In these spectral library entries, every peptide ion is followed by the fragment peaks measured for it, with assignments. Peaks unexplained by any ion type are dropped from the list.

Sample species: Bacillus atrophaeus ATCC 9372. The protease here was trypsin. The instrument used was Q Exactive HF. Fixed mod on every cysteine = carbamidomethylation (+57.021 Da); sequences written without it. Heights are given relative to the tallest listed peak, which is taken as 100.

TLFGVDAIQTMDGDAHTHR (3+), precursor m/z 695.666
187.144 [100] a2;
215.138 [32] b2;
1140.480 [31] y10;
272.124 [26] internal GVD;
793.366 [25] y7;
1268.538 [21] y11;
935.928 [20] y17^2+;
1039.424 [17] y9;
908.391 [16] y8;
621.313 [16] y5;
1251.503 [13] y11-NH3;
626.260 [13] y11-NH3^2+;
175.118 [12] y1;
413.224 [12] y3;
625.773 [11] y11-H2O^2+;
784.348 [10] y14^2+;
550.281 [10] y4;
343.158 [9] internal GVDA;
691.315 [9] y12^2+;
862.390 [9] y16^2+;
603.314 [7] y5-H2O;
775.335 [7] y14-H2O^2+;
230.113 [6] internal QT;
1381.624 [6] y12;
312.174 [6] y2;
300.154 [5] internal DAI;
682.315 [5] y12-H2O^2+;
397.191 [5] y7^2+
Match confidence: firm, 99%

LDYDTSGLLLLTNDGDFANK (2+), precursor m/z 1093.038
981.423 [100] y9;
1207.593 [93] y11;
1320.674 [64] y12;
651.307 [48] y6;
880.374 [42] y8;
479.259 [39] y4;
865.390 [36] b8;
1490.777 [29] y14;
978.475 [27] b9;
752.304 [22] b7;
766.331 [20] y7;
261.154 [20] y2;
332.192 [19] y3;
847.382 [19] b8-H2O;
1578.815 [19] y15 isotope;
1577.804 [18] y15;
229.117 [17] b2;
734.295 [15] b7-H2O;
1678.845 [14] y16;
279.096 [13] internal DY;
507.207 [13] b4;
960.464 [12] b9-H2O;
1433.761 [12] y13;
1190.564 [11] y11-NH3;
201.123 [10] a2;
380.145 [9] internal YDT;
217.081 [9] internal DT;
837.397 [9] a8;
1073.542 [8] b10-H2O;
608.254 [8] b5;
495.170 [8] internal DYDT;
1077.486 [8] y10-NH3;
394.124 [7] internal DYD;
362.134 [7] internal YDT-H2O;
1076.489 [7] y10-H2O;
371.228 [6] internal SGLL;
1189.570 [6] y11-H2O;
251.102 [6] internal DY-CO;
258.145 [6] internal SGL;
594.289 [5] y5;
359.191 [5] internal TSGL;
392.179 [5] b3;
590.247 [5] b5-H2O;
677.279 [5] b6-H2O;
227.174 [5] internal LL;
1302.658 [5] y12-H2O;
284.195 [5] internal GLL;
963.413 [5] y9-H2O;
397.279 [4] internal GLLL;
748.326 [4] y7-H2O;
244.128 [4] y2-NH3
Match confidence: firm, 99%

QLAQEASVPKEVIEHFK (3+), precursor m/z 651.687
1126.626 [100] y9;
563.816 [86] y9^2+;
645.684 [55] prec-H2O^3+;
214.155 [50] a2;
756.905 [48] y13^2+;
856.454 [43] y15^2+;
812.422 [42] y14-NH3^2+;
197.128 [42] internal VP;
901.477 [39] y7;
226.154 [33] internal PK;
710.348 [30] b7-H2O;
294.180 [28] y2;
200.103 [27] internal AQ;
673.368 [24] y5;
313.186 [23] b3;
772.442 [23] y6;
821.441 [22] b15-H2O^2+;
809.420 [21] b8-H2O;
296.160 [19] b3-NH3;
560.284 [18] y4;
329.144 [17] internal AQE;
696.395 [17] internal PKEVIE;
431.239 [16] y3;
242.149 [15] b2;
553.266 [13] b5-NH3;
820.932 [13] y14^2+;
552.276 [12] b5-H2O;
747.897 [11] y13-H2O^2+;
224.138 [11] b2-H2O;
623.310 [11] b6-H2O;
656.865 [10] y11^2+;
258.107 [9] internal QE;
424.219 [9] b4-NH3;
355.197 [9] internal PKE;
515.288 [9] y8^2+;
147.112 [9] y1;
225.123 [9] b2-NH3;
883.463 [8] y7-H2O;
1312.713 [8] y11;
567.351 [8] internal PKEVI;
542.275 [8] y4-H2O;
613.350 [7] y10^2+;
270.108 [7] internal EAS-H2O;
295.179 [6] b3-H2O;
454.263 [6] internal VPKE;
288.117 [5] internal EAS;
1108.605 [5] y9-H2O;
423.233 [5] b4-H2O;
1225.680 [5] y10
Match confidence: firm, 99%